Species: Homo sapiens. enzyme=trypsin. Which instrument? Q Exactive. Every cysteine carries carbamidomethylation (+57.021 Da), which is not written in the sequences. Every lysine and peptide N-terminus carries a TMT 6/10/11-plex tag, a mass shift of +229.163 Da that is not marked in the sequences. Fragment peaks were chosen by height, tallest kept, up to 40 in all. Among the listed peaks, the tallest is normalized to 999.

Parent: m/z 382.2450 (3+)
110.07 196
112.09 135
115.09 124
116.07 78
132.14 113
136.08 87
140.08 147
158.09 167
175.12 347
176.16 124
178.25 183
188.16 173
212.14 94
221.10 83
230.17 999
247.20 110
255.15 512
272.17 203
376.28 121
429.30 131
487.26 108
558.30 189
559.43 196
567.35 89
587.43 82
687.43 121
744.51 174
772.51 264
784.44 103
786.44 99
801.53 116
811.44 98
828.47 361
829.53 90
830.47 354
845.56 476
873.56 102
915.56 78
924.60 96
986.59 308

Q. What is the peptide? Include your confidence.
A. KAGGTPR
Confidence: 98%

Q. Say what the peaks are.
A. 175.12 y1 | 272.17 y2 | 487.26 y5 | 558.30 y6 | 587.43 b1 | 772.51 b4 | 873.56 b5 | 158.09 y1-NH3 | 255.15 y2-NH3 | 559.43 a1 | 744.51 a4 | 845.56 a5 | 112.09 imm R-NH3 | 230.17 intact tag

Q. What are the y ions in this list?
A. y1, y2, y5 and y6.